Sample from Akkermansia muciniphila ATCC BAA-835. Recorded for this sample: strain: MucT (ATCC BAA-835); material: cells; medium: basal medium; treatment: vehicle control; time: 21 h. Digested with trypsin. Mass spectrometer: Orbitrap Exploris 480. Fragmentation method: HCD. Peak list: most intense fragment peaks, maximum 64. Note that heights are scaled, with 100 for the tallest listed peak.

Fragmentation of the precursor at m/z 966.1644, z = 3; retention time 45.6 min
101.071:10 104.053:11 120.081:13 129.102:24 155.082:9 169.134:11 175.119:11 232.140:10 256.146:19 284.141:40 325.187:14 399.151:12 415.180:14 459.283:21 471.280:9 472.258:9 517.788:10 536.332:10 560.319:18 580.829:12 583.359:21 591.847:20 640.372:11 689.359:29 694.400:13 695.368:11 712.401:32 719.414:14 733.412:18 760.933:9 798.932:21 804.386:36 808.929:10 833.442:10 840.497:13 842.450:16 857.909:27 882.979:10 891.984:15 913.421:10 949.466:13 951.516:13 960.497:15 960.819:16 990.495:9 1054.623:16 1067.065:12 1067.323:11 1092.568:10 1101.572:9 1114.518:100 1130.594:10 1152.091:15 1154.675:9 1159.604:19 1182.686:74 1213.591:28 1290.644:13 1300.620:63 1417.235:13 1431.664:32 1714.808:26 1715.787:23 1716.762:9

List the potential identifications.
IAREIEKTLQPWMSVFYDETGAVGR
Confidence: 0.99

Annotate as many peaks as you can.
mz,ion
101.071,Imm-Q
104.053,Imm-M
120.081,Imm-F
175.119,y1+
232.140,y2+
256.146,PW-CO internal
284.141,PW internal
415.180,PWM internal
471.280,b8++
560.319,y6+
583.359,b5+
591.847,b10++
640.372,b11++
689.359,y7+
695.368,b6-NH3+
712.401,b6+
733.412,b12++
798.932,b13++
804.386,y8+
833.442,b14-H2O++
840.497,b7+
842.450,b14++
857.909,y15++
882.979,b15-H2O++
891.984,b15++
913.421,y16-NH3++
960.497,p-NH3+++
1054.623,b9+
1114.518,y10+
1182.686,b10+
1213.591,y11+
1300.620,y12+
1431.664,y13+
1714.808,y15+

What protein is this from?
glycine--tRNA ligase (Amuc_1774, B2UMN6), residues 442 to 466.